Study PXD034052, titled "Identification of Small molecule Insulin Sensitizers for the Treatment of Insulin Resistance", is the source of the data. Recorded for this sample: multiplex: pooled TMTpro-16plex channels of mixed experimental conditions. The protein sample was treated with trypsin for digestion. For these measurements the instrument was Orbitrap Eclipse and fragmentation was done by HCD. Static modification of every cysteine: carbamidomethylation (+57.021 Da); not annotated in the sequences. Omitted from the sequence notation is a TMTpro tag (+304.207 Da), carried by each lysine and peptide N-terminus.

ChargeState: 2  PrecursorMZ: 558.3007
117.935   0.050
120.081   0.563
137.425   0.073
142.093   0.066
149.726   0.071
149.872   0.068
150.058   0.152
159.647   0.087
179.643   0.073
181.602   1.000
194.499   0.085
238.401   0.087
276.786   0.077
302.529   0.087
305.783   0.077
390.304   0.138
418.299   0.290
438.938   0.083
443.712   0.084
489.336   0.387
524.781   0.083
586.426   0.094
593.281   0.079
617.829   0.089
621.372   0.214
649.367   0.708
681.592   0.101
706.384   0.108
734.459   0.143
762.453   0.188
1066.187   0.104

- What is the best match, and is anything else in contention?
  IACIFGM
Estimated confidence: very likely

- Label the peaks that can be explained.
  150.06	y(1)
418.30	b(1)
489.34	b(2)
649.37	b(3)
762.45	b(4)
390.30	a(1)
621.37	a(3)
734.46	a(4)
120.08	imm(F)